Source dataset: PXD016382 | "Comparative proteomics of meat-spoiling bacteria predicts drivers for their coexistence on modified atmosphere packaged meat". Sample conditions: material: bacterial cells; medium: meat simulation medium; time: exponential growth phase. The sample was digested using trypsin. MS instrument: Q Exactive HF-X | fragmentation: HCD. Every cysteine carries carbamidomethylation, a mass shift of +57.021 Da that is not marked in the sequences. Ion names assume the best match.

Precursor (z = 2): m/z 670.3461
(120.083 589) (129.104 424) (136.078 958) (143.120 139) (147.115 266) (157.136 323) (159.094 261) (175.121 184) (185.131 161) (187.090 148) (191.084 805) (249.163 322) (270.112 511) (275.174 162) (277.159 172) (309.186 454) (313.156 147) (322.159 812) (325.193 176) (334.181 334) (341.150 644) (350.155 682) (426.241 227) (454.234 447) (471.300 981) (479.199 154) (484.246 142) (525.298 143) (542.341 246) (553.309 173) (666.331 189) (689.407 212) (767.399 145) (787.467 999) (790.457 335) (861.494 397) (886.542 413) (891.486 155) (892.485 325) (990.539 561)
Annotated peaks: 147.115 y1 +K, 275.174 y2 +Q, 471.300 y4 +PV, 542.341 y5 +A, 689.407 y6 +F, 790.457 y7 +T, 861.494 y8 +A, 990.539 y9 +E, 350.155 b2 +YW, 479.199 b3 +E, 129.104 y1-H2O, 322.159 a2, 325.193 internal-PVQ, 120.083 F immonium, 136.078 Y immonium, 159.094 W immonium
Best match: YWEATFAPVQK
Probability: 0.99
Alternatives: none
Modified residues: none | Chemical formula: C65H90N14O17 | Monoisotopic mass: 1338.6608 Da | Error: +12.5 ppm | Organism: Carnobacterium divergens | Measured neutral mass: 1338.678 Da | Order taken from the database: Y1-W2, P8-V9